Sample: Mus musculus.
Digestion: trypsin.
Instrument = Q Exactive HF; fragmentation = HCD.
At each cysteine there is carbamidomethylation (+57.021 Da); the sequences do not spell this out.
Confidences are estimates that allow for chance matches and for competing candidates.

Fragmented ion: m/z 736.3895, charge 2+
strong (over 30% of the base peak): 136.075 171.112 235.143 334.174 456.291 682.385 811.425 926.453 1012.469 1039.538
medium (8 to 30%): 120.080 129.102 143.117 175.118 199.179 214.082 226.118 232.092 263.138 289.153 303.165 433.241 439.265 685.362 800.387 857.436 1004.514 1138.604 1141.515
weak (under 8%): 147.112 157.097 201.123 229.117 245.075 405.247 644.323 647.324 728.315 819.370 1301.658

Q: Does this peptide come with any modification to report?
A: No, nothing to report.

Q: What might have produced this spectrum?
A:
1. AVYVLDEPEPAIR, probability 0.99

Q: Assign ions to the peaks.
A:
136.08,imm. Y
682.39,y6
334.17,b3
926.45,y8
1039.54,y9
811.43,y7
456.29,y4
235.14,internal-VY-CO
171.11,b2
175.12,y1
263.14,internal-VY
143.12,a2
1138.60,y10
433.24,b4
439.27,y4-NH3
229.12,internal-LD
245.08,internal-DE
201.12,internal-LD-CO
405.25,a4
1301.66,y11